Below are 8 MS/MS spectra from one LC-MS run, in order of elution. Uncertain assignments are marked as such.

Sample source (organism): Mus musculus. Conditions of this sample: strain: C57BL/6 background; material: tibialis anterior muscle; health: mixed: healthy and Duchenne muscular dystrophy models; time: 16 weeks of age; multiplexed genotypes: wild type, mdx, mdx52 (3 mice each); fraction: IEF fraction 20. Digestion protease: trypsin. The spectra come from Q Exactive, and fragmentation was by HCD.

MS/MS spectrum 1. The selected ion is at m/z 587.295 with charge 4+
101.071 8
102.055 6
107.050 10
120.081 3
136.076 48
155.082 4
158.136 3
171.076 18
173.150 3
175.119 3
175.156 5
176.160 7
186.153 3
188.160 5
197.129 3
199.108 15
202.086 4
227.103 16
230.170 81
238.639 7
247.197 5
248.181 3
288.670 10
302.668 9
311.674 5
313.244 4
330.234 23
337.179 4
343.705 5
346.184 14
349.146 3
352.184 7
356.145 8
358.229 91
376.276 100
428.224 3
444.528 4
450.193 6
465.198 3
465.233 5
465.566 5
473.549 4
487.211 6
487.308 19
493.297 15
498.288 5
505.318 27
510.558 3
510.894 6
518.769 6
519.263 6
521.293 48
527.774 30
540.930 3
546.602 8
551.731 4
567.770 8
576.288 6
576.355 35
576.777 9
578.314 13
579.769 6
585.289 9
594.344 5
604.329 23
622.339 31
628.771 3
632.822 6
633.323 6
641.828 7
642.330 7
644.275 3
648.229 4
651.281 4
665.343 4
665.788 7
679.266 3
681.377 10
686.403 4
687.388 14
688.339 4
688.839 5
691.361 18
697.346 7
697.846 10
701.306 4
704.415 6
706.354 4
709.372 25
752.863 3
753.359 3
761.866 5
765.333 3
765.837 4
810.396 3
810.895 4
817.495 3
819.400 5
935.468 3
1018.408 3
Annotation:
376.276  y1
505.318  y2
576.355  y3
704.415  y4
817.495  y5
585.289  y8++
641.828  y9++
706.354  y10++
819.400  y12++
358.229  b1
521.293  b2
622.339  b3
709.372  b4
935.468  b6
487.308  y2-H2O
686.403  y4-H2O
687.388  y4-NH3
343.705  y4-H2O++
576.288  y8-H2O++
576.777  y8-NH3++
632.822  y9-H2O++
697.346  y10-H2O++
761.866  y11-H2O++
810.396  y12-H2O++
604.329  b3-H2O
691.361  b4-H2O
330.234  a1
493.297  a2
594.344  a3
681.377  a4
199.108  int(PE-CO)
227.103  int(PE)
356.145  int(PEE)
101.071  imm Q
102.055  imm E
136.076  imm Y
230.170  whole tag
633.323  y9-H2O++ isotope
642.330  y9++ isotope
697.846  y10-H2O++ isotope
810.895  y12-H2O++ isotope
Top candidate: [+229.1629]-QYTSPEEIDAQLQAEK[+229.1629] with a calcium ion in place of two protons (+37.947 Da) (unlocalised), probable, 90%

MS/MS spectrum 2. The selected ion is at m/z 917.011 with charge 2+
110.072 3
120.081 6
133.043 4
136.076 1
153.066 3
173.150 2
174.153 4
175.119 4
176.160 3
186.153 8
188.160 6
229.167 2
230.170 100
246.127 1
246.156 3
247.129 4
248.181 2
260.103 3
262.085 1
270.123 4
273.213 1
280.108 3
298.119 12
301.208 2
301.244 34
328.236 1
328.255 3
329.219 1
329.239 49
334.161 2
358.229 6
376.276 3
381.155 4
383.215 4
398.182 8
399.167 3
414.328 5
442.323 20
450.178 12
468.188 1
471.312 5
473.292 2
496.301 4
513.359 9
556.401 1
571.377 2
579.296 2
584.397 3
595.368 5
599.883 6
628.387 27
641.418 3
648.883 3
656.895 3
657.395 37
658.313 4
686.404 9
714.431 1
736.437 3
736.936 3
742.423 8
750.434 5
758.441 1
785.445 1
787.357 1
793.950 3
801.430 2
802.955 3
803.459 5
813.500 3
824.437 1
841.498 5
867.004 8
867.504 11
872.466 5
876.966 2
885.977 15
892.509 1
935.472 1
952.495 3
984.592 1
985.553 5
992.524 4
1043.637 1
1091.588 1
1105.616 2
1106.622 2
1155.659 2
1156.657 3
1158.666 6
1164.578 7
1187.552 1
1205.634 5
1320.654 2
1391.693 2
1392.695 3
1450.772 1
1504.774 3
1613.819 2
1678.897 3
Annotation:
376.276  y1
992.524  y5
1091.588  y6
1205.634  y7
1320.654  y8
1391.693  y9
1504.774  y10
329.239  b1
442.323  b2
513.359  b3
628.387  b4
742.423  b5
841.498  b6
301.244  a1
414.328  a2
714.431  a5
813.500  a6
230.170  whole tag
1392.695  y9 isotope
Top candidate: [+229.1629]-VIADNVK[+100.0160]DWSK[+229.1629], probable, 90%

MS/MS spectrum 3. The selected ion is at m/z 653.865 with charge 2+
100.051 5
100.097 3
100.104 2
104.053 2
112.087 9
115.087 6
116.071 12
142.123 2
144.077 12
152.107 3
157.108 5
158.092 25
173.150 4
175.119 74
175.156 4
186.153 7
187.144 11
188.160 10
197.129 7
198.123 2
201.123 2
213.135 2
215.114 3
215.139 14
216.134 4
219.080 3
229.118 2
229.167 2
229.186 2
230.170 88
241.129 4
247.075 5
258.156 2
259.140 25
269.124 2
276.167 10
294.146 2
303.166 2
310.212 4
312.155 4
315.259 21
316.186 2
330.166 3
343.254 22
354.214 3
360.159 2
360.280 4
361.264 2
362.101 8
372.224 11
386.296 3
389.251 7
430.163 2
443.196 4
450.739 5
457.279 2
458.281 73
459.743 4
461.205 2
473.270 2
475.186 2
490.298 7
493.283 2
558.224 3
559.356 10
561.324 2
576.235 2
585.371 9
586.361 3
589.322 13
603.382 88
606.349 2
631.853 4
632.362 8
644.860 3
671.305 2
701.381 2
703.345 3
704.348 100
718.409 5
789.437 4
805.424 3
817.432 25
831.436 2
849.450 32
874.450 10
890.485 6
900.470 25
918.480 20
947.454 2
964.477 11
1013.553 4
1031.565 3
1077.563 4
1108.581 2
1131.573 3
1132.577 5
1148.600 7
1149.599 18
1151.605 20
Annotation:
175.119  y1
276.167  y2
389.251  y3
490.298  y4
603.382  y5
718.409  y6
849.450  y7
964.477  y8
343.254  b1
458.281  b2
589.322  b3
704.348  b4
817.432  b5
918.480  b6
1031.565  b7
157.108  y1-H2O
158.092  y1-NH3
258.156  y2-H2O
259.140  y2-NH3
372.224  y3-NH3
473.270  y4-NH3
585.371  y5-H2O
586.361  y5-NH3
701.381  y6-NH3
831.436  y7-H2O
947.454  y8-NH3
900.470  b6-H2O
1013.553  b7-H2O
315.259  a1
561.324  a3
789.437  a5
890.485  a6
644.860  precursor-H2O++
187.144  int(LT-CO)
197.129  int(LT-H2O)
201.123  int(DL-CO)
215.139  int(LT)
219.080  int(DM-CO)
229.118  int(DL)
247.075  int(DM)
312.155  int(DLT-H2O)
316.186  int(TLT)
330.166  int(DLT)
360.159  int(MDL)
362.101  int(DMD)
461.205  int(MDLT)
475.186  int(DMDL)
104.053  imm M
112.087  imm R-NH3
230.170  whole tag
Top candidate: [+229.1629]-LDMDLTLTR, secure, 99%

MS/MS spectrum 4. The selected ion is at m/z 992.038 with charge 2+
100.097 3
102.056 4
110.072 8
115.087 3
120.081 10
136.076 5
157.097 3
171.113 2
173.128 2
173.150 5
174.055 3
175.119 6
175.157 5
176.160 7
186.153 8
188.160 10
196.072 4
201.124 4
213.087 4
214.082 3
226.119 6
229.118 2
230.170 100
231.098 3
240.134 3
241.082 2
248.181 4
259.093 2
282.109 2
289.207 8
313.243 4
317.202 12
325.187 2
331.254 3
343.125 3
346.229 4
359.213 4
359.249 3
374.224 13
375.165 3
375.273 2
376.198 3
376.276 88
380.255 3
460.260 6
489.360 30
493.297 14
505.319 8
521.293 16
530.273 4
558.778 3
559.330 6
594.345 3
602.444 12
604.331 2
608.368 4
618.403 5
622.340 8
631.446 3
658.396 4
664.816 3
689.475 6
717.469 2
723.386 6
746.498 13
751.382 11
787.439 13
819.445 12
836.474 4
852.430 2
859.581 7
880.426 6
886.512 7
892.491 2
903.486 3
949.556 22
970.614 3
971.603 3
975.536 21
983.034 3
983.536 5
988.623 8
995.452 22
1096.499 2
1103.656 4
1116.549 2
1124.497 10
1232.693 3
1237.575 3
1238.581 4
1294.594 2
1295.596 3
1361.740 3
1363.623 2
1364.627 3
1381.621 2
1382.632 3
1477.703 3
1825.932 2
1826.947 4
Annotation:
376.276  y1
489.360  y2
602.444  y3
689.475  y4
746.498  y5
859.581  y6
988.623  y7
1103.656  y8
1232.693  y9
1361.740  y10
317.202  b1
374.224  b2
521.293  b3
622.340  b4
751.382  b5
880.426  b6
995.452  b7
1124.497  b8
1237.575  b9
1294.594  b10
1381.621  b11
359.249  y1-NH3
970.614  y7-H2O
971.603  y7-NH3
723.386  y11-NH3++
604.331  b4-H2O
1363.623  b11-H2O
289.207  a1
346.229  a2
493.297  a3
594.345  a4
852.430  a6
1096.499  a8
983.034  precursor-H2O++
171.113  int(LG)
173.128  int(SI-CO)
201.124  int(SI)
213.087  int(TE-H2O)
231.098  int(TE)
241.082  int(EE-H2O)
259.093  int(EE)
102.056  imm E
120.081  imm F
230.170  whole tag
983.536  precursor-H2O++ isotope
1238.581  b9 isotope
1295.596  b10 isotope
1364.627  b11-H2O isotope
1382.632  b11 isotope
Top candidate: [+229.1629]-SGFTEEDELGSILK[+229.1629], favoured, 75%; else none of these, outside chance, 25%

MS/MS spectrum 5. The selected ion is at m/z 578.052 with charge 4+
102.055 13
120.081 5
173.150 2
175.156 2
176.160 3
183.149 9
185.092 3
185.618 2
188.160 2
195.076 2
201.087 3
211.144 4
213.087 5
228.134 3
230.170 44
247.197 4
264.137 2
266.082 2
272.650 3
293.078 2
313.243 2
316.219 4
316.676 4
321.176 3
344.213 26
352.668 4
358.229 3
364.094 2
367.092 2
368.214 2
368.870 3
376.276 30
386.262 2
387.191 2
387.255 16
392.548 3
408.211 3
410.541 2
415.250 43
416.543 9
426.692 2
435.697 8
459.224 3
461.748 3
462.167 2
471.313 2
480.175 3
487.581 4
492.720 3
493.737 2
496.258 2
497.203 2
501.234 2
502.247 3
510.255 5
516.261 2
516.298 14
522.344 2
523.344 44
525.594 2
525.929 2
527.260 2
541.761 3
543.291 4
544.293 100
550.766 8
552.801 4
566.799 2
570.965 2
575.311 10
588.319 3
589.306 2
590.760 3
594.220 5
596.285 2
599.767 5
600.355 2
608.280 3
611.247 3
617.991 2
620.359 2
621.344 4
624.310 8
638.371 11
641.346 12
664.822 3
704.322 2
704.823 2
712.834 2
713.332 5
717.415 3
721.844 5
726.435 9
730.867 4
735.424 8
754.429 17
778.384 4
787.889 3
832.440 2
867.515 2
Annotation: -
Top candidate: not identified

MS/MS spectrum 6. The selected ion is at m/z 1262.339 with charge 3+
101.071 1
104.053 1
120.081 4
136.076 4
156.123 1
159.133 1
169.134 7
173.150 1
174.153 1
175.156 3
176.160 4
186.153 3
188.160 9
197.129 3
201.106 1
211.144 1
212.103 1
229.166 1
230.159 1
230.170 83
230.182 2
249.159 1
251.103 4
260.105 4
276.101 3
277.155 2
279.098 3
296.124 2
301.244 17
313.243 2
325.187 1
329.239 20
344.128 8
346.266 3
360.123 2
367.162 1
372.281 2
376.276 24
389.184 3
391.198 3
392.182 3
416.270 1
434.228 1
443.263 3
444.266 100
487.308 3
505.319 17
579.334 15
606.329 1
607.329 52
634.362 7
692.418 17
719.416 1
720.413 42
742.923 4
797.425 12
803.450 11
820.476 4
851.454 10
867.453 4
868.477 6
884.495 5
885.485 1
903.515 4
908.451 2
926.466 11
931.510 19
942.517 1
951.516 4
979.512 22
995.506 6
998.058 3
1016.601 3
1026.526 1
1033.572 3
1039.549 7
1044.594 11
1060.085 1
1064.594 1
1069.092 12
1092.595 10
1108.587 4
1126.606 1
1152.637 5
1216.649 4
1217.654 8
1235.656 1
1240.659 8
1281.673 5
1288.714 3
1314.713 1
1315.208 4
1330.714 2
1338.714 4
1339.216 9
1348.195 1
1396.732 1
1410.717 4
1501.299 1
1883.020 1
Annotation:
376.276  y1
505.319  y2
634.362  y3
797.425  y4
926.466  y5
1039.549  y6
1152.637  y7
1281.673  y8
1410.717  y9
884.495  y10++
998.058  y12++
1033.572  y13++
1069.092  y14++
1126.606  y15++
1240.659  y17++
1338.714  y19++
329.239  b1
444.266  b2
607.329  b3
720.413  b4
867.453  b5
995.506  b6
1108.587  b7
487.308  y2-H2O
908.451  y5-H2O
1060.085  y14-H2O++
803.450  b5-CH4SO
931.510  b6-CH4SO
1044.594  b7-CH4SO
301.244  a1
416.270  a2
579.334  a3
692.418  a4
169.134  int(PV-CO)
197.129  int(PV)
211.144  int(LP)
249.159  int(YI-CO)
251.103  int(DY-CO)
276.101  int(M[+15.9949]Q)
277.155  int(YI)
279.098  int(DY)
344.128  int(PMD)
389.184  int(IM[+15.9949]Q)
392.182  int(DYI)
101.071  imm Q
104.053  imm M
136.076  imm Y
230.170  whole tag
1339.216  y19++ isotope
Top candidate: [+229.1629]-VDYIM[+15.9949]QLPVPMDAALNK[+229.1629]EELLEYEEK[+229.1629] at M+1, probable, 90%; else [+229.1629]-VDYIMQLPVPM[+15.9949]DAALNK[+229.1629]EELLEYEEK[+229.1629] at M+1, outside chance, 5%

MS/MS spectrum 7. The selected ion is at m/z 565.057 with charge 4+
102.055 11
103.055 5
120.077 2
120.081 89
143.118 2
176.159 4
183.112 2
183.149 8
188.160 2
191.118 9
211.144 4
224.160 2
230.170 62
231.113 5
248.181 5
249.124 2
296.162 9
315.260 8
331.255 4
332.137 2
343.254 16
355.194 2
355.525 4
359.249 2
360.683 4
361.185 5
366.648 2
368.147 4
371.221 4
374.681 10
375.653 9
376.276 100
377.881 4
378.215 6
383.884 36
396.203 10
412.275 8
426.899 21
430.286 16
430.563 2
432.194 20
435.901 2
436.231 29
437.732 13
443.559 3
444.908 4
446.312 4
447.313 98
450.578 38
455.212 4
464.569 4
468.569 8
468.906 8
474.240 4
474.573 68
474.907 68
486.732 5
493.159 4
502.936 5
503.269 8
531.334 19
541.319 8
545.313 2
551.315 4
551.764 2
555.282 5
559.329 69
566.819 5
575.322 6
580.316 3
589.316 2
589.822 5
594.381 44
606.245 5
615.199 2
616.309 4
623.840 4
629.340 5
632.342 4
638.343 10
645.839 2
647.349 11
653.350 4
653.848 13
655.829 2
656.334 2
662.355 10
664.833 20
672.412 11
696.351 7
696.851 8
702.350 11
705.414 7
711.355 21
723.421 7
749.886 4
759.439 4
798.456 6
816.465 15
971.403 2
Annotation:
376.276  y1
447.313  y2
224.160  y2++
594.381  y3
437.732  y5++
616.309  y8++
664.833  y9++
749.886  y11++
343.254  b1
430.286  b2
559.329  b3
672.412  b4
759.439  b5
816.465  b6
359.249  y1-NH3
486.732  y6-NH3++
655.829  y9-H2O++
412.275  b2-H2O
541.319  b3-H2O
798.456  b6-H2O
315.260  a1
531.334  a3
183.149  int(IP-CO)
211.144  int(IP)
455.212  int(PLED)
102.055  imm E
120.081  imm F
230.170  whole tag
656.334  y9-H2O++ isotope
Top candidate: [+229.1629]-LSEISGIPLEDIEFAK[+229.1629] plus a calcium ion in place of two protons (+37.947 Da), site not determined, probable, 90%

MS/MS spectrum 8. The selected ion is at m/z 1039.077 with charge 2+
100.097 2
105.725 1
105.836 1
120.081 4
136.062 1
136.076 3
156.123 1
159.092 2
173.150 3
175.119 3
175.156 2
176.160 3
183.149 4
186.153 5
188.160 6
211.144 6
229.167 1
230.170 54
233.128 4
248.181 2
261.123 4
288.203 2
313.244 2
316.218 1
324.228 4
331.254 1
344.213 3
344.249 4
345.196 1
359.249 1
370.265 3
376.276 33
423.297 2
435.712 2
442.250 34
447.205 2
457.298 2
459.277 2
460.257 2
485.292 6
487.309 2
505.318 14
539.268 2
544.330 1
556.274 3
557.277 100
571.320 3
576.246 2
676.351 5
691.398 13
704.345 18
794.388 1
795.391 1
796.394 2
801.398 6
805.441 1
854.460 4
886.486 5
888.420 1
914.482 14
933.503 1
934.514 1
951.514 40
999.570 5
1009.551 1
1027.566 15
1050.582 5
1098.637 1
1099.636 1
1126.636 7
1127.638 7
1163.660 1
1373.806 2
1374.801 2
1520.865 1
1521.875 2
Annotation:
376.276  y1
505.318  y2
691.398  y3
854.460  y4
951.514  y5
1050.582  y6
1163.660  y7
1373.806  y9
1520.865  y10
442.250  b2
557.277  b3
704.345  b4
801.398  b5
914.482  b6
1027.566  b7
1126.636  b8
359.249  y1-NH3
487.309  y2-H2O
933.503  y5-H2O
539.268  b3-H2O
1009.551  b7-H2O
676.351  a4
886.486  a6
999.570  a7
1098.637  a8
183.149  int(PL-CO)
211.144  int(PL)
233.128  int(PY-CO)
261.123  int(PY)
324.228  int(PLL)
423.297  int(PLLV)
447.205  int(PYW)
576.246  int(PYWE)
120.081  imm F
136.076  imm Y
159.092  imm W
230.170  whole tag
934.514  y5-H2O isotope
1099.636  a8 isotope
1127.638  b8 isotope
1374.801  y9 isotope
Top candidate: [+229.1629]-PDDFPLLVPYWEK[+229.1629], secure, 99%